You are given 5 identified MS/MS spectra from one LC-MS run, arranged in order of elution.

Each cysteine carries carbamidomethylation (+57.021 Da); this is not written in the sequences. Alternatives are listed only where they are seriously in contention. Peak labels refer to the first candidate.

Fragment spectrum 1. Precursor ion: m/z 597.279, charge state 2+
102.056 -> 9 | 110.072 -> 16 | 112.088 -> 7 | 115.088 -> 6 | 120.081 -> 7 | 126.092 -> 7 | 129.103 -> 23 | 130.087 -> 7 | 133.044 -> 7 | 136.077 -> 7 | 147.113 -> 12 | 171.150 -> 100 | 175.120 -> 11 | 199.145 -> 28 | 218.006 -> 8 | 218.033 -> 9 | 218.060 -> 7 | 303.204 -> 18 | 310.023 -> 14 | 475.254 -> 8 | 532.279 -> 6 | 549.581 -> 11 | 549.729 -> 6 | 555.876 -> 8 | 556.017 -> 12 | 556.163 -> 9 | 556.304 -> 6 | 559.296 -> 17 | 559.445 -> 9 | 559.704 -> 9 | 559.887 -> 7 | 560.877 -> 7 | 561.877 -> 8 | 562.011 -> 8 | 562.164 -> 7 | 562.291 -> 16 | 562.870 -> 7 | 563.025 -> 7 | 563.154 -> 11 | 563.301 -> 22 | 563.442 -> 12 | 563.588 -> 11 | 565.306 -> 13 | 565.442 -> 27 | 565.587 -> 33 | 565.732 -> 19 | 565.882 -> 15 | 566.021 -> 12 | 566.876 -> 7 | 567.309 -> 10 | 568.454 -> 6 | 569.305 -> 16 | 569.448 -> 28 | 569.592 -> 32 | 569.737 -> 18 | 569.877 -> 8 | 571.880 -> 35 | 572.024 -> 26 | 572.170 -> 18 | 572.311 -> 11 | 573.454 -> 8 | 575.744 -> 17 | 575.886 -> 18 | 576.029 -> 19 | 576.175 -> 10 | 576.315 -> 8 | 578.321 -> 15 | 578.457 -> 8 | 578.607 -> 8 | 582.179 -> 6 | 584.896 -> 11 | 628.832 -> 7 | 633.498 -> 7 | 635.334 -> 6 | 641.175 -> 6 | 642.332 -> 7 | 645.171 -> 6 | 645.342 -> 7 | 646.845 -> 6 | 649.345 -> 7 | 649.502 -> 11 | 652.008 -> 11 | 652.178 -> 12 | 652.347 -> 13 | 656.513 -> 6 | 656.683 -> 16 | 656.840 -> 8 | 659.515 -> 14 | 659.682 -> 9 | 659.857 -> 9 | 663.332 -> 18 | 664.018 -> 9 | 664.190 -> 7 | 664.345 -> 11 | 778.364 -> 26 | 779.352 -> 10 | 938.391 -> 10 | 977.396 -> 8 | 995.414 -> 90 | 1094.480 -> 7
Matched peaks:
171.150 → a2
995.414 → y10
199.145 → b2
778.364 → y8
129.103 → y1-H2O
303.204 → y3
663.332 → y7
562.291 → y6
147.113 → y1
664.345 → y7 isotope
938.391 → y9
977.396 → y10-H2O
475.254 → y5
133.044 → imm. C(cam)
1094.480 → y11
130.087 → y1-NH3
Sequences that fit: {"VVGCDTSGDGVK": "99%"}
Mods: only the fixed ones
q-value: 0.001
Neutral mass: 1192.543 Da

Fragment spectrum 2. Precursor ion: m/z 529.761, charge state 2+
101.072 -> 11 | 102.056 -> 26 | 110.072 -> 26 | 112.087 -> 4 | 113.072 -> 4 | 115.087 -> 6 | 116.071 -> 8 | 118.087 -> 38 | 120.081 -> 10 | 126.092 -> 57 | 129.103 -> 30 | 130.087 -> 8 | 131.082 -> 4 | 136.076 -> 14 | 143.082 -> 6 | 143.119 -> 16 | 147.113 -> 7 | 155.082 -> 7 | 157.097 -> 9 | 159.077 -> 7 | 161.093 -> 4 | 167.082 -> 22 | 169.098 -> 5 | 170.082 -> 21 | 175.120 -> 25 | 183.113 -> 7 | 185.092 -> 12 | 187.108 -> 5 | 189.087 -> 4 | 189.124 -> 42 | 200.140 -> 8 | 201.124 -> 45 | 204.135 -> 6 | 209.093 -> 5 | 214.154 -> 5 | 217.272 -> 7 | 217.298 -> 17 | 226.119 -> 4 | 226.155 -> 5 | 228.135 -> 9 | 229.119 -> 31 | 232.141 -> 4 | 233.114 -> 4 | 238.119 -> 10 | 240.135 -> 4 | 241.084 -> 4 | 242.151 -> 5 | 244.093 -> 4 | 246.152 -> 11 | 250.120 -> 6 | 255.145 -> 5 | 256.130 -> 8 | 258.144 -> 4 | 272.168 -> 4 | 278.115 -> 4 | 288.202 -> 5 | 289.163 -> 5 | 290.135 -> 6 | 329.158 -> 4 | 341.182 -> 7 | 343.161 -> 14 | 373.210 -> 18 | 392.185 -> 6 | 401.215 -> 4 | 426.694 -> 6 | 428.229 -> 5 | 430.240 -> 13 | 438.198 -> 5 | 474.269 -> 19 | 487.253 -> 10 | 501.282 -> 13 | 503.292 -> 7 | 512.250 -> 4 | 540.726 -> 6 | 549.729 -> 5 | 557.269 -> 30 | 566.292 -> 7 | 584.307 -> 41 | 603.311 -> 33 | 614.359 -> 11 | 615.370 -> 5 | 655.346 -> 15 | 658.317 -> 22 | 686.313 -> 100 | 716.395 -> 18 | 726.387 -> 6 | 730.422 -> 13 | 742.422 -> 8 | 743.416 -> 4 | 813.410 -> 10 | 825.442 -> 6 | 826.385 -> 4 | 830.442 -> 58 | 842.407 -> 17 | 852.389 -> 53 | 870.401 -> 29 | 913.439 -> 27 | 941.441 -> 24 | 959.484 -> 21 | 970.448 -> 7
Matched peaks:
686.313 → b6
852.389 → b8-H2O
189.124 → y2
118.087 → y1
557.269 → b5
870.401 → b8
913.439 → a9
102.056 → imm. E
941.441 → b9
658.317 → a6
373.210 → y4
842.407 → a8
238.119 → int(PSA-H2O)
256.130 → int(PSA)
426.694 → b8-H2O++
392.185 → b7++
428.229 → b4
329.158 → b3
258.144 → y3-H2O
112.087 → imm. R-NH3
Sequences that fit: {"GRDVEEPSAV": "99%"}
Mods: none
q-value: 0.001
Neutral mass: 1057.507 Da

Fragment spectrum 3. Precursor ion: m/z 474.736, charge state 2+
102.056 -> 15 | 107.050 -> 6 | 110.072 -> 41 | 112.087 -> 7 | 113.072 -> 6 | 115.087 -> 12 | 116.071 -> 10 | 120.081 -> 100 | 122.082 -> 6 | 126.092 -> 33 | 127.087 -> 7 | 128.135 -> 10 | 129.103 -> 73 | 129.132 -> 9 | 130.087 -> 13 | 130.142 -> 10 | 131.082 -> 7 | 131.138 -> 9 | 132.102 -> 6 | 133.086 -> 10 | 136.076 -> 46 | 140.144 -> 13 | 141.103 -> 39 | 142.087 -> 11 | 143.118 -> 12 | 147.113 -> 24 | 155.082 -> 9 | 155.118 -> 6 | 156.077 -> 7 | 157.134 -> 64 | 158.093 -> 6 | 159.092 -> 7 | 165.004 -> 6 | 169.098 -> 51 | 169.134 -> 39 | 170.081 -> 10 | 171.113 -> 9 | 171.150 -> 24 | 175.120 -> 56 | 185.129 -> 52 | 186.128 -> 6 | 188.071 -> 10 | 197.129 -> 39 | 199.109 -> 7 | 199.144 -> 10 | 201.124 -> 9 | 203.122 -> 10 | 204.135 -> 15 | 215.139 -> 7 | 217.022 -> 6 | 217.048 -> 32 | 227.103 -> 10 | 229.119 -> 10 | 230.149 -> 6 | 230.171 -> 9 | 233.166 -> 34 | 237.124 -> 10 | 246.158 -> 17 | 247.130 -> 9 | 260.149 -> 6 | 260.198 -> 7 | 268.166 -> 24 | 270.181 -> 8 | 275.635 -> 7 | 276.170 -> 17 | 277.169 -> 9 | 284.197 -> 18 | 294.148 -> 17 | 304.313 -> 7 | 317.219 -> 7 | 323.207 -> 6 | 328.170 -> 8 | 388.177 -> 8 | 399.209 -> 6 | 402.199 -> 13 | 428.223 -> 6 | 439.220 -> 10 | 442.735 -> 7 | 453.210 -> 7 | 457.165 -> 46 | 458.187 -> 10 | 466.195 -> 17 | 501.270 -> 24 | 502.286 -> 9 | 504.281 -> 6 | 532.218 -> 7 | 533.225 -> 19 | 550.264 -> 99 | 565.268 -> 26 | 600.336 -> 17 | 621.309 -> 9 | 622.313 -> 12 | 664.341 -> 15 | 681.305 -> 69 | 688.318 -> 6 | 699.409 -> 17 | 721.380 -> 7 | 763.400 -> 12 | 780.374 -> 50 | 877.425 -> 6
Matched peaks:
550.264 → y4
681.305 → y5
175.120 → y1
169.098 → b2
780.374 → y6
136.076 → imm. Y
141.103 → a2
268.166 → b3
439.220 → y7++
328.170 → int(PVM)
275.635 → y4++
112.087 → imm. R-NH3
453.210 → y3
158.093 → y1-NH3
399.209 → b4
877.425 → y7
Sequences that fit: {"APVMPYDR": "99%"}
Mods: none
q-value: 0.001
Neutral mass: 947.457 Da

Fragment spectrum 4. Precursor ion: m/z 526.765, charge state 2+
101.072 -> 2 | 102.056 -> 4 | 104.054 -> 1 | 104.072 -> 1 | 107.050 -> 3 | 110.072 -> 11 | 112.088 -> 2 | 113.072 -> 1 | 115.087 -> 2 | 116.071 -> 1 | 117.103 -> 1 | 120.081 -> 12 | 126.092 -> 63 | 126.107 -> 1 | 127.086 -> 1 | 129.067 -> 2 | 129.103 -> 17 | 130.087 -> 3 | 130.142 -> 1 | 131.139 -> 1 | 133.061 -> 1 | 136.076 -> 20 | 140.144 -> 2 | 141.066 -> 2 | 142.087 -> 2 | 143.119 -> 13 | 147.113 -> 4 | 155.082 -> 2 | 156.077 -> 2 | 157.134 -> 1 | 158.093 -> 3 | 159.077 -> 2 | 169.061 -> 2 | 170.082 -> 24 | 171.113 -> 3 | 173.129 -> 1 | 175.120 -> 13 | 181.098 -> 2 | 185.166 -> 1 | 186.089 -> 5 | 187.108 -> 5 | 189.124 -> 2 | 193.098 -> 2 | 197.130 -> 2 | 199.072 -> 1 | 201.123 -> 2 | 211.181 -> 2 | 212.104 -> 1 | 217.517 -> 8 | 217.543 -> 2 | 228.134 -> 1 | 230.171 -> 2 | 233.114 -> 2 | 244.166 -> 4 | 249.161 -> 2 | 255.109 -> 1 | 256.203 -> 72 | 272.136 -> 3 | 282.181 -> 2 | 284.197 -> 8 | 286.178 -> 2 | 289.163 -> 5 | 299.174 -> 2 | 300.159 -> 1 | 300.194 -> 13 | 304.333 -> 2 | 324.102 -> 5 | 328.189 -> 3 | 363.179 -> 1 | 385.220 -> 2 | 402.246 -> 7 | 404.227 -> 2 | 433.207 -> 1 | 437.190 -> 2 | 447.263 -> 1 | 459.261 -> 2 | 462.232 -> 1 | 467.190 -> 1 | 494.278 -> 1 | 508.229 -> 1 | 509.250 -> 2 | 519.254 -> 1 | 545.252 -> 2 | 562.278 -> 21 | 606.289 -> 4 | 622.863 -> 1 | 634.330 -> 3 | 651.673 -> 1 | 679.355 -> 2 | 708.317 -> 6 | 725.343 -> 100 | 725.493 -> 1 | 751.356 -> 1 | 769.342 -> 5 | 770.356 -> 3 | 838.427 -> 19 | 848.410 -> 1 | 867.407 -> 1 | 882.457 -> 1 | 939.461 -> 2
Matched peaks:
725.343 → y5
562.278 → y4
136.076 → imm. Y
838.427 → y6
300.194 → a2
175.120 → y1
402.246 → y3
708.317 → y5-NH3
289.163 → y2
187.108 → a1
272.136 → y2-NH3
328.189 → b2
158.093 → y1-NH3
437.190 → int(IYC)
112.088 → imm. R-NH3
385.220 → y3-NH3
545.252 → y4-NH3
363.179 → y5++
Sequences that fit: {"K[Malonyl]IYCINR": "99%"}
Mods: malonylation on K1
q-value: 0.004
Neutral mass: 1051.515 Da

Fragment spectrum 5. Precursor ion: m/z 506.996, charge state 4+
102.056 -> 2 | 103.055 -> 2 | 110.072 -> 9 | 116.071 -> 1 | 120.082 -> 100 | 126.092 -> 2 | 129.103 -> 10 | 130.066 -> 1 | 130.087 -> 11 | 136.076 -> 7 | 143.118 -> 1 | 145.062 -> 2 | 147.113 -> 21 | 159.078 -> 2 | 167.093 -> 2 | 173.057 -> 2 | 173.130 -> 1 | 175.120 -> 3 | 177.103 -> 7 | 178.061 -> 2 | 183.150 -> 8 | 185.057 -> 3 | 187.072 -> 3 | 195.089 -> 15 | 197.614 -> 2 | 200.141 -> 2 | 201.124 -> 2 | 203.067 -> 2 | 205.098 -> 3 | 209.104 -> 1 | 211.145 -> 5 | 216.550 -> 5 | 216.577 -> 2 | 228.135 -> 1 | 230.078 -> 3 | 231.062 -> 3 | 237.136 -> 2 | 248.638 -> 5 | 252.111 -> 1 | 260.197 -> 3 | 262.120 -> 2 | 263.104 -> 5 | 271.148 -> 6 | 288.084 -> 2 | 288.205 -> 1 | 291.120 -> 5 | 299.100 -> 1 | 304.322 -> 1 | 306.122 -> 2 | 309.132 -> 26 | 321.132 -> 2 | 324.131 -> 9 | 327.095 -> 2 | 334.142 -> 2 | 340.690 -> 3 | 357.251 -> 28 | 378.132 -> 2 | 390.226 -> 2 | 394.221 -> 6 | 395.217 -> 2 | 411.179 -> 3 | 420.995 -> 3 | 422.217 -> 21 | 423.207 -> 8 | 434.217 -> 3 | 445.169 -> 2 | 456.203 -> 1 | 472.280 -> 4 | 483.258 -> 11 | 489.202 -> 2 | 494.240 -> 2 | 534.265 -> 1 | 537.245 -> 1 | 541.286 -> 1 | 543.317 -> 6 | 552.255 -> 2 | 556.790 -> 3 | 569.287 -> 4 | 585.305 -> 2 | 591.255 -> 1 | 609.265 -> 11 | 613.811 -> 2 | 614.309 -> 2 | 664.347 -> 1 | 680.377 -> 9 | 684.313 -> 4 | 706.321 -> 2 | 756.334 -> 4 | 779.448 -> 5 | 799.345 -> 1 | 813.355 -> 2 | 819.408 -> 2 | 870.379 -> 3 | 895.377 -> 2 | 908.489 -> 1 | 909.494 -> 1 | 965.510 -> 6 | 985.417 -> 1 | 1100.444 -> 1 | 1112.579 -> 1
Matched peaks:
120.082 → imm. F
357.251 → y3
309.132 → b3
422.217 → b4
147.113 → y1
195.089 → b2
130.087 → y1-NH3
483.258 → y9++
129.103 → y1-H2O
110.072 → imm. H
324.131 → int(HAD)
680.377 → y6
183.150 → int(PI-CO)
423.207 → int(GEVH)
177.103 → int(GF-CO)
394.221 → a4
543.317 → y5
965.510 → y9
291.120 → b3-H2O
263.104 → int(FD)
211.145 → int(PI)
779.448 → y7
569.287 → b5
684.313 → b6
472.280 → y4
260.197 → y2
231.062 → int(DD)
187.072 → int(GE)
205.098 → int(GF)
556.790 → y10++
340.690 → y6++
230.078 → int(DGG)
614.309 → y12++ isotope
237.136 → int(VH)
200.141 → int(NI-CO)
613.811 → y12++
585.305 → y11++
102.056 → imm. E
390.226 → y7++
173.057 → int(DG)
262.120 → int(GGF)
203.067 → int(DD-CO)
552.255 → b5-NH3
288.084 → int(DDG)
895.377 → b9-H2O
334.142 → int(FGE)
159.078 → int(GE-CO)
378.132 → int(FDD)
145.062 → int(DG-CO)
167.093 → a2
228.135 → int(NI)
541.286 → a5
909.494 → y8 isotope
799.345 → b7
1112.579 → y10
252.111 → int(HN)
1100.444 → b11-NH3
908.489 → y8
209.104 → int(HA)
Sequences that fit: {"GHNIFDDGGFGEVHADPIK": "99%"}
Mods: none
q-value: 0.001
Neutral mass: 2023.955 Da

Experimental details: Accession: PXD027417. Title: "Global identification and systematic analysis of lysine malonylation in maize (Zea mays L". Species: Zea mays. The sample: strain: Qingnong-11; material: young leaves; time: four-leaf stage; setting: greenhouse, 25 °C; extract: anti-malonyllysine antibody enrichment of tryptic peptides. The enzyme used for digestion was trypsin. MS instrument: Q Exactive Plus | fragmentation: HCD.